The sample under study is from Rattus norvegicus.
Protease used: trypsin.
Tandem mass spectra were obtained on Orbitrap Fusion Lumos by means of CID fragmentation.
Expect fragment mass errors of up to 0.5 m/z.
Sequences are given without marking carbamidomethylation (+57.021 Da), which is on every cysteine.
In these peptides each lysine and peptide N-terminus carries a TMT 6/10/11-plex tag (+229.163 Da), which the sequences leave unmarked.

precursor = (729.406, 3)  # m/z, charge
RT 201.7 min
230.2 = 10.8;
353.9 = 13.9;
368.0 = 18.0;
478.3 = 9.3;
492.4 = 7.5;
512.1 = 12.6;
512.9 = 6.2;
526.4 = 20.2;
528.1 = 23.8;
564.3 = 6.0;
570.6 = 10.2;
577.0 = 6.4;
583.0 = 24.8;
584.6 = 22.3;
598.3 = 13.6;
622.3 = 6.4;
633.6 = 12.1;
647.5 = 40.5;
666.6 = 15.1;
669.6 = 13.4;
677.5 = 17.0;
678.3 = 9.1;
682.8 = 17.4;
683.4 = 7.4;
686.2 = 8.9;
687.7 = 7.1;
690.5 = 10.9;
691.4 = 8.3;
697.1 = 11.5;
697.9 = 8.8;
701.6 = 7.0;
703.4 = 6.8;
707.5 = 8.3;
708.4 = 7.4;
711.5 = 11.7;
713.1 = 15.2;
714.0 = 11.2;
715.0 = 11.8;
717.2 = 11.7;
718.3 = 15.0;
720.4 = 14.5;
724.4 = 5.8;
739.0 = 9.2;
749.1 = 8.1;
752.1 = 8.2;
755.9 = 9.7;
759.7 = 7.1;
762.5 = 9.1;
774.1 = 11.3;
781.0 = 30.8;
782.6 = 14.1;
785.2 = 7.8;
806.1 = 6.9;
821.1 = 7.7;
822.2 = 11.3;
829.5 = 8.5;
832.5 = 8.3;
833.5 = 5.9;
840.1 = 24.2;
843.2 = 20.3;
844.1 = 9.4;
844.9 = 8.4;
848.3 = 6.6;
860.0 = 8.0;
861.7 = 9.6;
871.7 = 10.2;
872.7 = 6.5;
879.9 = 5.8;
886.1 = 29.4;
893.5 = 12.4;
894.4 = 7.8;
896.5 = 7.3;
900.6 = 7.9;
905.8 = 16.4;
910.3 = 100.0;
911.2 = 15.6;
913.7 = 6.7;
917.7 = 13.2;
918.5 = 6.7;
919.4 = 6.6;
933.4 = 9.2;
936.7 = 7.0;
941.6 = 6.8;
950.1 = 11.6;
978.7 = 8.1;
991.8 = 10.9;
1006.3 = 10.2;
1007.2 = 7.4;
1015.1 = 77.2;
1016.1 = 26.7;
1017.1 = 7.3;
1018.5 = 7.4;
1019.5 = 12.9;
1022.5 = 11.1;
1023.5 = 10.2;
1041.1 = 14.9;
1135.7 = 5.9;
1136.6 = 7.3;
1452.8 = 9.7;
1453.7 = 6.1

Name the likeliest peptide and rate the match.
FKPGYLEATVNWFR
Reliability: very high, 99%

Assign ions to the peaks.
622.3: y4, 893.5: y7, 1022.5: y8, 512.1: y8²⁺, 1135.7: y9, 1452.8: y12, 905.8: y13²⁺, 368.0: b2²⁺, 526.4: b5²⁺, 583.0: b6²⁺, 647.5: b7²⁺, 682.8: b8²⁺, 840.1: b11²⁺, 933.4: b12²⁺, 703.4: y5-H2O, 896.5: y13-H2O²⁺, 724.4: b9-H2O²⁺, 774.1: b10-H2O²⁺, 894.4: y7+i, 1453.7: y12+i